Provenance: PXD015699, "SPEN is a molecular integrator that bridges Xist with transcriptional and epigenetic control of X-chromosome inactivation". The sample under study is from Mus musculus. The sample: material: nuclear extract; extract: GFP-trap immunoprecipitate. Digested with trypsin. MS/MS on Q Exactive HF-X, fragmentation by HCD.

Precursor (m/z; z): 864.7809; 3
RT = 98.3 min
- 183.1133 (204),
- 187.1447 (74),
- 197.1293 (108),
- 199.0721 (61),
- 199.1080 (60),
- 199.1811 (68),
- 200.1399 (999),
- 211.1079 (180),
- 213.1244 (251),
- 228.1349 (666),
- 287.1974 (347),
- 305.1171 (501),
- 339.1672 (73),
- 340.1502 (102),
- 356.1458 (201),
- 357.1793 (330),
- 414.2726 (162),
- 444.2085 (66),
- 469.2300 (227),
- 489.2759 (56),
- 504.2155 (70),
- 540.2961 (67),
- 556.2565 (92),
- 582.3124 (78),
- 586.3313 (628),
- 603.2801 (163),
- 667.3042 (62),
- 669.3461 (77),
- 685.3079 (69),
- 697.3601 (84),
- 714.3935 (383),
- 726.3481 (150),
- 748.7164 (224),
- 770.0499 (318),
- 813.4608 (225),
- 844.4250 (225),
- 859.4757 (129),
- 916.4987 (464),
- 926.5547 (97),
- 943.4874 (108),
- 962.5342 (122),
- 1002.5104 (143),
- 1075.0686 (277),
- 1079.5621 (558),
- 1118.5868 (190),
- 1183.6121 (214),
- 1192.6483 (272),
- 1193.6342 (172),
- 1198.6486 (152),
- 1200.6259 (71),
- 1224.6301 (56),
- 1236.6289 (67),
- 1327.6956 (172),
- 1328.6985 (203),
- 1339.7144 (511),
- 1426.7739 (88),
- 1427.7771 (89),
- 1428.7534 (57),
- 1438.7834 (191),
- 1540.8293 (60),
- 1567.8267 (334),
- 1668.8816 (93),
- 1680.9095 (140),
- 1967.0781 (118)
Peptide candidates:
1. NLESPEELIEVFIYGSQNNKIR (99%)
Formula: C115H182N30O38
Precursor mass error: -0.9 ppm
Intensity explained: 47%
Backbone bonds with an ion: 11 of 21
Neutral mass: 2591.321 Da
Ion assignments: 200.1399 -> a(2), 211.1079 -> b(2)-NH3, 228.1349 -> b(2), 339.1672 -> b(3)-H2O, 340.1502 -> b(3)-NH3, 356.1458 -> PEE internal, 357.1793 -> b(3), 444.2085 -> b(4), 469.2300 -> PEEL internal, 489.2759 -> IEVF internal, 582.3124 -> PEELI internal, 859.4757 -> y(7), 916.4987 -> y(8), 1075.0686 -> y(18)(2+), 1079.5621 -> y(9), 1118.5868 -> y(19)(2+), 1192.6483 -> y(10), 1339.7144 -> y(11), 1438.7834 -> y(12), 1567.8267 -> y(13), 1680.9095 -> y(14)